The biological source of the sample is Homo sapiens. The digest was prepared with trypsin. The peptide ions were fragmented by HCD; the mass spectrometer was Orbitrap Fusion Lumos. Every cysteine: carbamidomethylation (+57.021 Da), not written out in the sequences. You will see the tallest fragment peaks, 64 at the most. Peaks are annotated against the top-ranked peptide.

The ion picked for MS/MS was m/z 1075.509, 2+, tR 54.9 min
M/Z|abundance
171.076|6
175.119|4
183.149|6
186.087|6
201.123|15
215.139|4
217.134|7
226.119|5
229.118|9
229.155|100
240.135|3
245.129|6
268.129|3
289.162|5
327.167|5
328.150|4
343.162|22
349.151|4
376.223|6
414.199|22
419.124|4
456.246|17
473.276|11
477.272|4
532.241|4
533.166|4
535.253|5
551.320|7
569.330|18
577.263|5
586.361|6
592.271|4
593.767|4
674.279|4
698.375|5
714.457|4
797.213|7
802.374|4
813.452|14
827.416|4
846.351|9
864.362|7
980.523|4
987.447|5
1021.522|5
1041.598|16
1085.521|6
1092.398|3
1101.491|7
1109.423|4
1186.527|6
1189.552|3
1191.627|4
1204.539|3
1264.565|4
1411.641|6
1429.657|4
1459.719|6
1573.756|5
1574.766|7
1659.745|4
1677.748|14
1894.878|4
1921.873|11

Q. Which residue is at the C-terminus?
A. Leucine or isoleucine (L/I).

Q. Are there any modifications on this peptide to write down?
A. Negative.

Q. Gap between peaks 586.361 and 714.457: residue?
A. The step is 128.096; lysine (K) has residue mass 128.095 and matches it.

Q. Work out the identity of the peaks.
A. 186.087 [int. NA]; 201.123 [a2]; 217.134 [int. PF-28]; 229.118 [b2]; 229.155 [y2]; 245.129 [int. PF]; 328.150 [int. EPT]; 343.162 [b3]; 349.151 [int. NAY]; 376.223 [y3]; 414.199 [b4]; 419.124 [int. CEE]; 456.246 [int. PTEK]; 473.276 [y4]; 533.166 [int. NCEE]; 569.330 [int. PTEKL]; 577.263 [b5]; 586.361 [y5]; 674.279 [b6-17]; 714.457 [y6]; 1041.598 [y9]; 1092.398 [b9-17]; 1109.423 [b9]; 1459.719 [y12]; 1573.756 [y13]; 1574.766 [y13 M+1]; 1659.745 [b14-18]; 1677.748 [b14]; 1921.873 [b16]

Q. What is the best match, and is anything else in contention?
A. DINAYNCEEPTEKLPFPI
How sure: 0.99

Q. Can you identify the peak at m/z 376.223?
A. m/z 376.223: y3, the last 3 residues (FPI), charge 1+.

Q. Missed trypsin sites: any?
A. The chain stayed uncut after K13, which makes 1.

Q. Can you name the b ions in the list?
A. b2, b3, b4, b5, b9, b14 and b16.